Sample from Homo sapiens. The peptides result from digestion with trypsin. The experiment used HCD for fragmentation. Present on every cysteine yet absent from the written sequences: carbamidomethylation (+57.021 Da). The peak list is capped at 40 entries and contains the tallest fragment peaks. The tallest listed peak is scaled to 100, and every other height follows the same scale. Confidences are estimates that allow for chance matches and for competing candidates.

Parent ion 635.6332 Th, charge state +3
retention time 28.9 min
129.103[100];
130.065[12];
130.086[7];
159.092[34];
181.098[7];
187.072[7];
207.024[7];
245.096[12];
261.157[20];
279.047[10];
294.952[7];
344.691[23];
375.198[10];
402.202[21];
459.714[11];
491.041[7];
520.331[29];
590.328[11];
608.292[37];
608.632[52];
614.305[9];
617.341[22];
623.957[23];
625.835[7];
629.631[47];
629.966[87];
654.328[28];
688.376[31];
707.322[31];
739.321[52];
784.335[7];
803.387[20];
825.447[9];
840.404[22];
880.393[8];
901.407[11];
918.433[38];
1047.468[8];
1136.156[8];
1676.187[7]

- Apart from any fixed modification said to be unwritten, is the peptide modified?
  Yes. Mods: oxidation on M6.

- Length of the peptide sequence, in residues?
  Length: 17 residues.

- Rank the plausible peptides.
  EGIKPM(ox)WEDDANKNGGK
Conf.: almost certain, 99%

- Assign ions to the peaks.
  y3 (261.16) | y4 (375.20) | y6 (617.34) | y7 (688.38) | y7++ (344.69) | y8 (803.39) | y8++ (402.20) | y9 (918.43) | y9++ (459.71) | y10 (1047.47) | y13++ (739.32) | b2 (187.07) | y1-H2O (129.10) | y1-NH3 (130.09) | y9-NH3 (901.41) | y13-CH4SO++ (707.32) | b6-H2O (654.33) | b7-H2O (840.40) | prec-H2O+++ (629.63) | prec-NH3+++ (629.97) | internal PM(ox) (245.10) | Imm-W (159.09)

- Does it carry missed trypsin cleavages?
  The missed-cleavage count is 1, with no cut after K13.